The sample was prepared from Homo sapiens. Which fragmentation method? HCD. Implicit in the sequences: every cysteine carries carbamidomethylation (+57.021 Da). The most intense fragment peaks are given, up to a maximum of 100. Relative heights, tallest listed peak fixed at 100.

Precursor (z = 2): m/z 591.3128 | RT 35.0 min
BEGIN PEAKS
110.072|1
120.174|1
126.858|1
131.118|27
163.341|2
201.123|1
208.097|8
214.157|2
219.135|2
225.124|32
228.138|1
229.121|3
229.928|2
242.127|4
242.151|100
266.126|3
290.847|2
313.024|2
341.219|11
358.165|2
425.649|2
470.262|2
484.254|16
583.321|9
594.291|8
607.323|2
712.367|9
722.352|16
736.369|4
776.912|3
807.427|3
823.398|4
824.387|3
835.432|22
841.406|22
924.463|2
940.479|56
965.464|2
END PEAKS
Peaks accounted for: 219.135 [y2], 484.254 [y4], 583.321 [y5], 712.367 [y6], 841.406 [y7], 940.479 [y8], 242.151 [b2], 341.219 [b3], 470.262 [b4], 835.432 [b7], 201.123 [y2-H2O], 823.398 [y7-H2O], 824.387 [y7-NH3], 225.124 [b2-NH3], 214.157 [a2], 229.121 [internal VE], 266.126 [internal HQ], 110.072 [immonium H]
Peptide: LQVEEVHQLS, 99%
PTMs: none
Formula: C51H84N14O18
Precursor error: +1.9 ppm
Protein: Diablo IAP-binding mitochondrial protein (DIABLO, Q9NR28)
Taxon: Homo sapiens
Measured neutral mass: 1180.611 Da
Stretches of unproven order: L1-Q2, L9-S10